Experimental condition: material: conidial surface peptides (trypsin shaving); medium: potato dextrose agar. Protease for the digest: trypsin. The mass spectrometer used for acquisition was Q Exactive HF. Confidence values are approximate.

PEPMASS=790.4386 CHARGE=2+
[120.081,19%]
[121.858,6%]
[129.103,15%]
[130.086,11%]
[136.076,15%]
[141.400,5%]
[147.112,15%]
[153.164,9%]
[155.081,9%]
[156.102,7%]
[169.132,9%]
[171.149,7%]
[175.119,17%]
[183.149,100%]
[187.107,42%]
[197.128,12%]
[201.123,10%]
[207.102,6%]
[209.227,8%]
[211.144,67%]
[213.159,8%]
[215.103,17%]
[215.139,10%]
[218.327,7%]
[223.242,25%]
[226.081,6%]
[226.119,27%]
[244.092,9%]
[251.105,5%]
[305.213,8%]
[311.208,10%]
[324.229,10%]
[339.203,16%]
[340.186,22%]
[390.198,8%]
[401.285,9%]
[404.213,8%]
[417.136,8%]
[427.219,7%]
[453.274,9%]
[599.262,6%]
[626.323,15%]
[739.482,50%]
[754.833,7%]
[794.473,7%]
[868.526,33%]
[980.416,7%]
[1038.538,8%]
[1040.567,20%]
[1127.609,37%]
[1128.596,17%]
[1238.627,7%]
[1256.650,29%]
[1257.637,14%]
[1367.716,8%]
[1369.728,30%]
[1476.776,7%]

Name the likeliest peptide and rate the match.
{"LPLESGDEPLQILR": 0.99}

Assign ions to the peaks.
y1 at 175.119; a2 at 183.149; b2 at 211.144; b3 at 324.229; int. PLQ at 339.203; int. PLE at 340.186; y3 at 401.285; int. PLES at 427.219; b4 at 453.274; y6 at 739.482; y7 at 868.526; y9 at 1040.567; y10 at 1127.609; y11-H2O at 1238.627; y11 at 1256.650; y12 at 1369.728

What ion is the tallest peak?
The peak at m/z 183.149 is a2: the first 2 residues (LP), charge 1+, minus CO.

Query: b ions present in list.
b2, b3 and b4.